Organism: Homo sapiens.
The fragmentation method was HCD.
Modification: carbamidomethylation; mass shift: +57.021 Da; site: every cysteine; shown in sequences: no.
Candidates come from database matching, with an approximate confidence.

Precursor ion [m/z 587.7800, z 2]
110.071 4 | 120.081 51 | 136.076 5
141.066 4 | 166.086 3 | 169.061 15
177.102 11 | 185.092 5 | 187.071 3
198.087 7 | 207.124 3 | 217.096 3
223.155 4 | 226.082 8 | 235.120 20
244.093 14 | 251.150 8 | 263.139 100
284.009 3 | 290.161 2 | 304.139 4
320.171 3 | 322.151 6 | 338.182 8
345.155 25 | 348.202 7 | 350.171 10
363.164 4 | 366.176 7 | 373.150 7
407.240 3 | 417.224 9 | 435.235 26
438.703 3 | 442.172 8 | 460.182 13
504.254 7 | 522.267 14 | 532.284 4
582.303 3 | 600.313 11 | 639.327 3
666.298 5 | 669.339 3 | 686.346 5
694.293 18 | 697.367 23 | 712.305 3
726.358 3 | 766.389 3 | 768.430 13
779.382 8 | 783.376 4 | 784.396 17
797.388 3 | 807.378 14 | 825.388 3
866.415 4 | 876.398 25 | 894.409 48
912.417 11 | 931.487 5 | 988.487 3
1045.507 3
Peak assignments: immonium H = 110.071 | immonium F = 120.081 | y1 = 166.086 | b2-H2O = 169.061 | int SP = 185.092 | b2 = 187.071 | int PH-CO = 207.124 | int HI-CO = 223.155 | b3-H2O = 226.082 | int PH = 235.120 | b3 = 244.093 | int HI = 251.150 | y2 = 263.139 | int SPH-H2O = 304.139 | int HIS-H2O = 320.171 | int SPH = 322.151 | int HIS = 338.182 | int PHI = 348.202 | y3 = 350.171 | b4-H2O = 373.150 | int SPHI = 435.235 | b5-H2O = 460.182 | int PHISP = 532.284 | y5-H2O = 582.303 | y5 = 600.313 | b7-H2O = 694.293 | y6 = 697.367 | b7 = 712.305 | y7-H2O = 766.389 | y7 = 784.396 | a8 = 797.388 | b8-H2O = 807.378 | b8 = 825.388 | b9-H2O = 894.409 | b9 = 912.417 | y9 = 988.487 | y10 = 1045.507
Sequence: EGGFSPHISPF (99%)
Monoisotopic mass: 1173.5455 Da
Matched intensity: 72%
Bonds covered: 10 of 10
Protein match: Arginine-hydroxylase NDUFAF5, mitochondrial (NDUFAF5, Q5TEU4)
Organism: Homo sapiens
Measured neutral mass: 1173.545 Da